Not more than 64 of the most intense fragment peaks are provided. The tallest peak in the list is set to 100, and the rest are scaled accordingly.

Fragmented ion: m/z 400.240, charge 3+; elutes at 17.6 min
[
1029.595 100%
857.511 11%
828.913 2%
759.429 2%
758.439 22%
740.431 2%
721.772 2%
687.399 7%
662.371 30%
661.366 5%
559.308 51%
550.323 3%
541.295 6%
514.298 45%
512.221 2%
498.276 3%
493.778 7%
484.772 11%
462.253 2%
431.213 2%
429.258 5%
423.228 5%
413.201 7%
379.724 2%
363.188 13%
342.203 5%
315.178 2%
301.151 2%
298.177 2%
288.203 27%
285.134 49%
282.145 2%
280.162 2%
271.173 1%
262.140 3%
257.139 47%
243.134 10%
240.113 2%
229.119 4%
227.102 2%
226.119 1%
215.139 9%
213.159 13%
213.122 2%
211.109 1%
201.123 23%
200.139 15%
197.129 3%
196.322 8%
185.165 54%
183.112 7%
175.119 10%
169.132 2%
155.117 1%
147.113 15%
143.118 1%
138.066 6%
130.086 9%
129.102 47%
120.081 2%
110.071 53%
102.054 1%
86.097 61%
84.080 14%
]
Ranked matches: {"VIEVAKPVTDK": "very strong, 99%"}
PTMs: none; Monoisotopic mass: 1197.6969 Da; Bonds covered: 10 of 10; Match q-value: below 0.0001; Protein match: Uncharacterized protein (SMACR_03978, A0A8S9A0S3); Residues: 1032-1042; Observed mass: 1197.698 Da
Labelled peaks: 86.10 [immonium L/I], 185.17 [a2], 559.31 [y5], 129.10 [y1-H2O], 758.44 [y7], 147.11 [y1], 84.08 [immonium K-NH3], 213.16 [b2], 363.19 [y3], 484.77 [y9-H2O++], 857.51 [y8], 130.09 [y1-NH3], 687.40 [y6], 413.20 [int(PVTD)], 493.78 [y9++], 541.30 [y5-H2O], 429.26 [y8++], 342.20 [b3], 550.32 [y10++], 262.14 [y2], 462.25 [y4], 280.16 [y5++], 740.43 [y7-H2O], 298.18 [int(PVT)], 379.72 [y7++], 102.05 [immonium E]

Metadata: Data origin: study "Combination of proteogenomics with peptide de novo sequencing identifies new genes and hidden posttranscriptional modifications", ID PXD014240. Taxon: Sordaria macrospora. Sample conditions: strain: R19027 (wild type); genotype: wild type; genome: PRJNA391581; material: mycelium; time: 7 days; medium: BMM liquid medium; method: trypsin digestion, pH 8. Protease for the digest: trypsin.